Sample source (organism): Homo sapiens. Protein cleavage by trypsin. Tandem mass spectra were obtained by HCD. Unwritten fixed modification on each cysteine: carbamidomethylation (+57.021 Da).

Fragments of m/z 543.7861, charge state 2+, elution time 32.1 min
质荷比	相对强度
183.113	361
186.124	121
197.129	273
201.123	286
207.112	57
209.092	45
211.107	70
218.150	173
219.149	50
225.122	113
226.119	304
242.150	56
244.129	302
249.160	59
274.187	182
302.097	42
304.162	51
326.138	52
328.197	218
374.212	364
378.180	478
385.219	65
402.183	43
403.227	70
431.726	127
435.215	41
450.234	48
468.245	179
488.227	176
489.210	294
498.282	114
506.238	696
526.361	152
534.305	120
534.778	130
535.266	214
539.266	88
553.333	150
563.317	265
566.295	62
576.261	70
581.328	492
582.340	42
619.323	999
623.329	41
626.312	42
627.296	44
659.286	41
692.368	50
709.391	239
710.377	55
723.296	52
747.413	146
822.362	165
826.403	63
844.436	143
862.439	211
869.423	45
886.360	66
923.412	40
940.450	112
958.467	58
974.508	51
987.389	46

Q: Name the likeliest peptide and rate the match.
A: [Gln->pyro-Glu]-QIDKIQCAK
Match confidence: 0.99
Not ruled out: none in contention

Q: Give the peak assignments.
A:
  619.323 y_5
  506.238 y_4
  581.328 b_5
  378.180 y_3
  374.212 y_6^2
  244.129 DK internal
  489.210 y_4-NH3
  201.123 y_2-NH3
  197.129 a_2
  563.317 b_5-H2O
  709.391 b_6
  535.266 precursor-NH3^2
  862.439 y_7
  468.245 b_4
  488.227 y_4-H2O
  218.150 y_2
  553.333 a_5
  747.413 y_6
  844.436 y_7-H2O
  534.778 precursor-H2O^2
  431.726 y_7^2
  225.122 b_2
  940.450 b_8
  207.112 b_2-H2O
  242.150 IQ internal
  692.368 b_6-NH3
  450.234 b_4-H2O
  869.423 b_7
  402.183 IQC internal
  435.215 b_7^2

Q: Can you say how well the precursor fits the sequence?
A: The m/z calculates to 543.7842, so the error is +3.4 ppm.